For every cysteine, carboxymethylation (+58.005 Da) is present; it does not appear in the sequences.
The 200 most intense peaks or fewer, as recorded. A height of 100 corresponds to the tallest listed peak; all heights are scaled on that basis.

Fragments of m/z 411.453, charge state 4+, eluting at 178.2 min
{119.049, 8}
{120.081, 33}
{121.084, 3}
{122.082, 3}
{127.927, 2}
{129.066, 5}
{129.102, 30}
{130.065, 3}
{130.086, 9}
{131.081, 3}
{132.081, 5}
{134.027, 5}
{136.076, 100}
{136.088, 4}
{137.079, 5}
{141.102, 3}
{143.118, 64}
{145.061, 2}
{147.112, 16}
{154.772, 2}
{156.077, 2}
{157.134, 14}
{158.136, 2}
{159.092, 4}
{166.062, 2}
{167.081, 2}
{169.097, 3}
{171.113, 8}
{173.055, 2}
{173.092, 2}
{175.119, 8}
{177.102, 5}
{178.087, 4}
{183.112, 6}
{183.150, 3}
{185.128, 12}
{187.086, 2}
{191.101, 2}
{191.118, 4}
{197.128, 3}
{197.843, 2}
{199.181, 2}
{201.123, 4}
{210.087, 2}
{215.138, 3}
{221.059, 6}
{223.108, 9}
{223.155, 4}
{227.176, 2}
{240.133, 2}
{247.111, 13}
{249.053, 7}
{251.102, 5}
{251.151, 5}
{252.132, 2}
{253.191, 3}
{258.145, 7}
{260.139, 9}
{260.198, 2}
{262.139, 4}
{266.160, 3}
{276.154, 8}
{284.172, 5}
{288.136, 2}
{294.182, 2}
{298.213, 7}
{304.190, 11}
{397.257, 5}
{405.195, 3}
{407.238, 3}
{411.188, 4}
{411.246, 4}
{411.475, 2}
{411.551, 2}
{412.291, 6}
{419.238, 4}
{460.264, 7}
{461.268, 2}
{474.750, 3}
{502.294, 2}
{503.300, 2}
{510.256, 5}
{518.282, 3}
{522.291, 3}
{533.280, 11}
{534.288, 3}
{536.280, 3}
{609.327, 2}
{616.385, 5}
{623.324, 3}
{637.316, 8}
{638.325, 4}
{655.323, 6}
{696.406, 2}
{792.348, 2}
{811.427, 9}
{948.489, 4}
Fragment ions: 147.11 y1 +K, 276.15 y2 +E, 405.20 y3 +E, 518.28 y4 +I, 811.43 y7 +GVH, 948.49 y8 +H, 474.75 y8^2, 655.32 y11^2 +SCI, 171.11 b2 +GI, 129.10 y1-H2O, 130.09 y1-NH3, 258.15 y2-H2O, 522.29 y9-H2O^2, 143.12 a2, 407.24 int(IHGV), 136.08 imm(Y), 137.08 imm(Y) 13C
Best candidate: GIYSCIHGVHIEEK
Assignment confidence: 99%
Other contenders: none found
Modifications: only the fixed ones
Molecular formula: C72H111N19O23S
Calculated monoisotopic mass: 1641.7821 Da
Explained intensity: 43%
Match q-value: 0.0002
Precursor neutral mass: 1641.783 Da
Order not fixed by the main ion series: G1-I2, S4-I6, G8-H10

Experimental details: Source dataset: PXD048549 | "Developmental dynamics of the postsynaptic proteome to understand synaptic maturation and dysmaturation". The study covers Callithrix jacchus and Mus musculus. For digestion, trypsin was used. Instrument: Q Exactive HF-X (fragmentation by HCD).